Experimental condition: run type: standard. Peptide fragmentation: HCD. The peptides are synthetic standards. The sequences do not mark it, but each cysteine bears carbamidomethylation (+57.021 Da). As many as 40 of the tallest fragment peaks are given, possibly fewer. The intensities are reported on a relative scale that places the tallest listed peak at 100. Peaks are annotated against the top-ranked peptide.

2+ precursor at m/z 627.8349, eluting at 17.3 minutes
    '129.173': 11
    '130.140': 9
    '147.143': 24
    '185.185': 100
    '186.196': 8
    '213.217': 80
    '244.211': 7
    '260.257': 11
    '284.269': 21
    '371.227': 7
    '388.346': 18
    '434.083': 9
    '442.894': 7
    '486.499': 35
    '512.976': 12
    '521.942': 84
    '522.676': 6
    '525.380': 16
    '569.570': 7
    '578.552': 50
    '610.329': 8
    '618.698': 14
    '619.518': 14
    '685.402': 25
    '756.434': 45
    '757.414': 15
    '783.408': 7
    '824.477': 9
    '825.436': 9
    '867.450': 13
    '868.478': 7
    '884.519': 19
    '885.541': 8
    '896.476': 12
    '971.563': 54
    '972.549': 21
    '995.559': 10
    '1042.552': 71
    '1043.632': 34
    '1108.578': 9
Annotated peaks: 371.23 b4 | 1108.58 b11
Candidate peptides: {"VLASQACHGAIK": "toss-up, 60%"}
Measured neutral mass: 1253.655 Da